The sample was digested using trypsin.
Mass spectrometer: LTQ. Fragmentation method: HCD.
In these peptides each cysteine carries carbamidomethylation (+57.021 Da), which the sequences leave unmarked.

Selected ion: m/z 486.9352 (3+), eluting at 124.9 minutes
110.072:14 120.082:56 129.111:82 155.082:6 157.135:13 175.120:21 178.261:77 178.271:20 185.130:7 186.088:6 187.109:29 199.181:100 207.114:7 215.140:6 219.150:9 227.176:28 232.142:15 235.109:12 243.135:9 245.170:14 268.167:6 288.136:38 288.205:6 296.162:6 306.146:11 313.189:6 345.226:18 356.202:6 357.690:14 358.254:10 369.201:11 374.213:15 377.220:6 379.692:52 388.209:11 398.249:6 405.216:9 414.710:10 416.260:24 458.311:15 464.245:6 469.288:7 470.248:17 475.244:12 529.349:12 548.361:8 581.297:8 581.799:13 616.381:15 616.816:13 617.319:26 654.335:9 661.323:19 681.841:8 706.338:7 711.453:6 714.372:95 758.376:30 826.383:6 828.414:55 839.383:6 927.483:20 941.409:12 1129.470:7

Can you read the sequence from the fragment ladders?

The 3+ precursor ion, m/z 486.9352, has neutral mass 1457.784 Da.

The y series is read from the C-terminus and starts from water plus a proton (19.018):
y1 175.120: +156.102 = R
y2 232.142: +57.022 = G
y3 369.201: +137.059 = H
y4 470.248: +101.047 = T
y5 617.319: +147.071 = F
y6 714.372: +97.053 = P
y7 828.414: +114.042 = N
y8 927.483: +99.069 = V
MH+ minus the last y ion: 531.31 = residues left unassigned

These steps get as far as <gap 531.31>VNPFTHGR, leaving the gaps open.

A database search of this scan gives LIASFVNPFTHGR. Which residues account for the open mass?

LIASF accounts for the 531.31 gap (calc. 531.306).
Calculated mass 1457.778 Da; observed 1457.784 Da.

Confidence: confident, 99%
Assignments:
H immonium	110.072
F immonium	120.082
int(IA-CO)	157.135
y_1	175.120
int(IA)	185.130
a_2	199.181
int(SF-CO)	207.114
b_2	227.176
y_2	232.142
int(SF)	235.109
int(ASF-H2O)	288.136
int(ASF)	306.146
y_6^2	357.690
y_3	369.201
int(ASFV)	405.216
y_7^2	414.710
y_8^2	464.245
y_4	470.248
y_10^2	581.297
y_11^2	616.816
y_5	617.319
y_6	714.372
y_7	828.414
y_8	927.483